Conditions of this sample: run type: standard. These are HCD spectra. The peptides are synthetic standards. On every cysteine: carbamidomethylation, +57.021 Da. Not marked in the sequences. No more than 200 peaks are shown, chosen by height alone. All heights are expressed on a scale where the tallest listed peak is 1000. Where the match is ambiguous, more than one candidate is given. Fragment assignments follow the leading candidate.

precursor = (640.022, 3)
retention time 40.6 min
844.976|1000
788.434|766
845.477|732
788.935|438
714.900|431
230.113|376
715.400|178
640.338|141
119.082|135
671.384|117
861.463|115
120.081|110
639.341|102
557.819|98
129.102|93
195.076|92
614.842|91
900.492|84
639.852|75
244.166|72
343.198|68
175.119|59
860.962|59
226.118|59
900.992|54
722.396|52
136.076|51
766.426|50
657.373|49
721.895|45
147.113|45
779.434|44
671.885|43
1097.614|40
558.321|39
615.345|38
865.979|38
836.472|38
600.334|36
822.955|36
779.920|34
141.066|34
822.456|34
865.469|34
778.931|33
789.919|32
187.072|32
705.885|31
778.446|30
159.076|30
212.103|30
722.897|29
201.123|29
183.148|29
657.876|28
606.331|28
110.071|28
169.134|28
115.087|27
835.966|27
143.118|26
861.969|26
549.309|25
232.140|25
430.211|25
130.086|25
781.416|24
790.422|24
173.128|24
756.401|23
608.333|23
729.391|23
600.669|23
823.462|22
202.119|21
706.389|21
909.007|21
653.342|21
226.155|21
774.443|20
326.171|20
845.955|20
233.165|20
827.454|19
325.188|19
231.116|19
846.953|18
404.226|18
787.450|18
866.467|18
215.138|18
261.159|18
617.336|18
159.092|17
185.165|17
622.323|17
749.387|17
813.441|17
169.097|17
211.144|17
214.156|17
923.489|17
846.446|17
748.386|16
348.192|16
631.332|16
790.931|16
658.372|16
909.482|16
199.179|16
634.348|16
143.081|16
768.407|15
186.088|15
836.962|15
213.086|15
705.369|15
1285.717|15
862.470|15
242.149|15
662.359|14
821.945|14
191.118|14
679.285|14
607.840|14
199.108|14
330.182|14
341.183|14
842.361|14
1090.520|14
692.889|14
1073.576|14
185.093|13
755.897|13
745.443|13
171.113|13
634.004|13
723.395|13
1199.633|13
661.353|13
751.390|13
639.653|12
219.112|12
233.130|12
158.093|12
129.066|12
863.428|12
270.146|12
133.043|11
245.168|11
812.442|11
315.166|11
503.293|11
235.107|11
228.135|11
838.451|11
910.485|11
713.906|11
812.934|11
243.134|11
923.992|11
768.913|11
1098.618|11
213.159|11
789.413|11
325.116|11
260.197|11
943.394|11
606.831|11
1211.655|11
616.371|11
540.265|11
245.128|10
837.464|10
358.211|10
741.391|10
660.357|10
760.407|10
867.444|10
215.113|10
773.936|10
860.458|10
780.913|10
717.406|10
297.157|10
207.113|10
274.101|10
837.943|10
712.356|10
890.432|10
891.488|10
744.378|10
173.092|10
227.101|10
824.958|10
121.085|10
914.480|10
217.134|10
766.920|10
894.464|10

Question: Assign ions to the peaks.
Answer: y(1) 175.119, y(2) 232.140, y(4) 404.226, y(5) 503.293, y(6) 616.371, y(8) 774.443, y(11)^2 557.819, y(12)^2 614.842, y(13)^2 671.384, y(14)^2 714.900, y(15)^2 788.434, y(16)^2 844.976, y(17)^2 909.007, b(2) 230.113, b(3) 343.198, y(1)-NH3 158.093, y(2)-NH3 215.113, y(11)-NH3 1097.614, y(11)-NH3^2 549.309, y(12)-NH3 1211.655, y(12)-NH3^2 606.331, y(15)-H2O^2 779.434, y(15)-NH3^2 779.920, y(16)-H2O^2 835.966, y(17)-NH3^2 900.492, b(2)-H2O 212.103, b(2)-NH3 213.086, b(3)-H2O 325.188, b(3)-NH3 326.171, a(2) 202.119, p-NH3^3 634.348, int(AG) 129.066, int(GT-H2O) 141.066, int(GT) 159.076, int(TA) 173.092, int(SL-CO) 173.128, int(LV-CO) 185.165, int(SL) 201.123, int(FS-CO) 207.113, int(LV) 213.159, int(QL-CO) 214.156, int(TL) 215.138, int(LN) 228.135, int(LF-CO) 233.165, int(FS) 235.107, int(QL) 242.149, int(LF) 261.159, int(SLN-H2O) 297.157, int(SLN) 315.166, int(LFS-H2O) 330.182, int(LFS) 348.192, imm. F 120.081, imm. F+i 121.085, b(2)+i 231.116, y(11)^2+i 558.321, y(12)-NH3^2+i 606.831, y(12)^2+i 615.345, y(13)^2+i 671.885, y(14)^2+i 715.400, y(15)^2+i 788.935, y(16)-H2O^2+i 836.472, y(16)^2+i 845.477, y(17)-NH3^2+i 900.992, y(11)-NH3+i 1098.618

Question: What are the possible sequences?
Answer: TQLFSLNPRSGTLVTAGR (confidence 0.99)

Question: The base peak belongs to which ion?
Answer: Peak m/z 844.976 -> y(16)^2: the last 16 residues (LFSLNPRSGTLVTAGR), charge 2+.

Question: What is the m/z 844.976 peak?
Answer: What appears at m/z 844.976 is y(16)^2, namely the last 16 residues (LFSLNPRSGTLVTAGR), charge 2+.